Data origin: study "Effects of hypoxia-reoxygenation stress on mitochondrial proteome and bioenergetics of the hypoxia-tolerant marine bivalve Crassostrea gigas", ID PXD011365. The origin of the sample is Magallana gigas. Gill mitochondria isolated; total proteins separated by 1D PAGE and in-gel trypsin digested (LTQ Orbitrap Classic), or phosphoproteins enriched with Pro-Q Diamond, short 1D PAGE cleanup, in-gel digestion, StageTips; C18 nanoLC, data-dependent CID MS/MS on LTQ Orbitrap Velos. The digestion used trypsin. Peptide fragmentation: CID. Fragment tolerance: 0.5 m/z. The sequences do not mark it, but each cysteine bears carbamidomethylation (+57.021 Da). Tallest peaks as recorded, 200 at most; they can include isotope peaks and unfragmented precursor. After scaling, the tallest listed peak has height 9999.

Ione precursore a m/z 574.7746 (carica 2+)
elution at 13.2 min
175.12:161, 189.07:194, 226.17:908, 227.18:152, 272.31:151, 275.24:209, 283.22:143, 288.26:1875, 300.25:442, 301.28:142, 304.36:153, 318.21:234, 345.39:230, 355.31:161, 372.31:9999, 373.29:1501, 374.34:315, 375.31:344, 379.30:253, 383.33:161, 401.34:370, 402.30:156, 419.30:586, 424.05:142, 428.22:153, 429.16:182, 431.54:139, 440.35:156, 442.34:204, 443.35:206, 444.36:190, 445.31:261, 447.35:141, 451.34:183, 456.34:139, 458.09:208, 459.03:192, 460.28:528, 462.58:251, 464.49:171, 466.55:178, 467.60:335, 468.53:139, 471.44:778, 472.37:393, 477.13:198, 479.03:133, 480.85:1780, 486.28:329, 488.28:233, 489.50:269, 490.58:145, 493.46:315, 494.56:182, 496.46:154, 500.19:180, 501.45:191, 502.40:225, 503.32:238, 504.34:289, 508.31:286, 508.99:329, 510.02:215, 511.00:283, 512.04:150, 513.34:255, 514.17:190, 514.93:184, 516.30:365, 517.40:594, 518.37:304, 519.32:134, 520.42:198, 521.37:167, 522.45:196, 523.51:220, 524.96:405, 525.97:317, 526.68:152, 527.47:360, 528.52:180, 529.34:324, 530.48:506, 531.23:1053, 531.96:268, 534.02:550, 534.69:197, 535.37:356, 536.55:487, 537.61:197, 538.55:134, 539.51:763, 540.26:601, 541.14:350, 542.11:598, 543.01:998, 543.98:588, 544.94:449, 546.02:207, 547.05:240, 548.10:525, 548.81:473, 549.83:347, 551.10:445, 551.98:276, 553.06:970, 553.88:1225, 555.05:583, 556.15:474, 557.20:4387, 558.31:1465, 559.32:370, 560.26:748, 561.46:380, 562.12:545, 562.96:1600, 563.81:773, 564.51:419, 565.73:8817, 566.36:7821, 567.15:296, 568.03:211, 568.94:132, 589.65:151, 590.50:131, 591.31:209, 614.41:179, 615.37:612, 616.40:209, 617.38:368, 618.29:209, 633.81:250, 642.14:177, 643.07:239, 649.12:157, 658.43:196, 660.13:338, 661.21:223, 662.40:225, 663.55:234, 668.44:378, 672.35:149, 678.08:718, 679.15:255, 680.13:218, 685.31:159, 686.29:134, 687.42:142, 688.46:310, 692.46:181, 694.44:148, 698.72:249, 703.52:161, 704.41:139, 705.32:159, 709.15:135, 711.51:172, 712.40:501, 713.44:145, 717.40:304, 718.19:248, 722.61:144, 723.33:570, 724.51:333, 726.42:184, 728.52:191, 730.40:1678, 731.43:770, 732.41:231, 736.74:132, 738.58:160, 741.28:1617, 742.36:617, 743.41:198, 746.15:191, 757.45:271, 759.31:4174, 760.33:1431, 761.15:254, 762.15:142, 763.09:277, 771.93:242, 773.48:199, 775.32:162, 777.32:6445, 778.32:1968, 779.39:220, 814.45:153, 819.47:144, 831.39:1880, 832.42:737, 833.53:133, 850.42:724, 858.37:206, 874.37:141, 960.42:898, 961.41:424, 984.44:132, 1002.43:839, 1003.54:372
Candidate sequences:
1. STETN(deam)GSVPKQ 99%
PTMs: deamidation on N5; Molecular formula: C46H77N13O21; Share of listed intensity explained: 41%; Bond coverage: 9 of 10; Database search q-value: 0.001
Assigned peaks: 275.24 [y2] | 372.31 [y3] | 558.31 [y5] | 615.37 [y6] | 730.40 [y7] | 831.39 [y8] | 960.42 [y9] | 480.85 [y9^2] | 531.23 [y10^2] | 318.21 [b3] | 591.31 [b6] | 777.32 [b8] | 1002.43 [b10] | 712.40 [y7-H2O] | 759.31 [b8-H2O] | 565.73 [parent-H2O^2] | 373.29 [y3 13C] | 559.32 [y5 13C] | 616.40 [y6 13C] | 713.44 [y7-H2O 13C] | 731.43 [y7 13C] | 778.32 [b8 13C] | 832.42 [y8 13C] | 961.41 [y9 13C] | 1003.54 [b10 13C]